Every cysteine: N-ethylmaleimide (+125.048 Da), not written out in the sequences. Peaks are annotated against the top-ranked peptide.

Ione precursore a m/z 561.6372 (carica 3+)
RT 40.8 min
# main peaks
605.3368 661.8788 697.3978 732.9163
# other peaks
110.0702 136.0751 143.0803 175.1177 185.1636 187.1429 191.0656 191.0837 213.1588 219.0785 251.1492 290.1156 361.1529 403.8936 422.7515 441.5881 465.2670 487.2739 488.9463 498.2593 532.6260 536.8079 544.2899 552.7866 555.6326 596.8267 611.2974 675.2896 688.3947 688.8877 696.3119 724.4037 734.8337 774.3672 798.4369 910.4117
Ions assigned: 175.1177 y1+ +R | 688.3947 y6+ | 422.7515 y7++ +R | 487.2739 y8++ +E | 536.8079 y9++ +V | 605.3368 y10++ +H | 661.8788 y11++ +L | 697.3978 y12++ +A | 465.2670 y12+++ | 732.9163 y13++ +A | 488.9463 y13+++ | 798.4369 y14++ +M | 532.6260 y14+++ | 219.0785 b2+ +SM | 290.1156 b3+ +A | 361.1529 b4+ +A | 611.2974 b6+ +LH | 498.2593 b9++ +VER | 596.8267 y10-NH3++ | 688.8877 y12-NH3++ | 724.4037 y13-NH3++ | 191.0837 a2+ | 555.6326 parent-H2O+++ | 143.0803 internal AA | 251.1492 internal LH | 110.0702 immonium H
Candidates, best first:
1) SMAALHVERPTTLTR (99%)
Modified residues: none; Theoretical neutral mass: 1681.8934 Da; Bond coverage: 10 of 14; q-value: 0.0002

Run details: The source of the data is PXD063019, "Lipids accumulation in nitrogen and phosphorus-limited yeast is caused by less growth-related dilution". Organisms in this study: Yarrowia lipolytica and Rhodotorula toruloides. The sample: strain: IFO0880; material: cells; method: label-free data-dependent acquisition, Orbitrap Fusion Lumos. Proteins were cut into peptides with trypsin. Frag. method: HCD.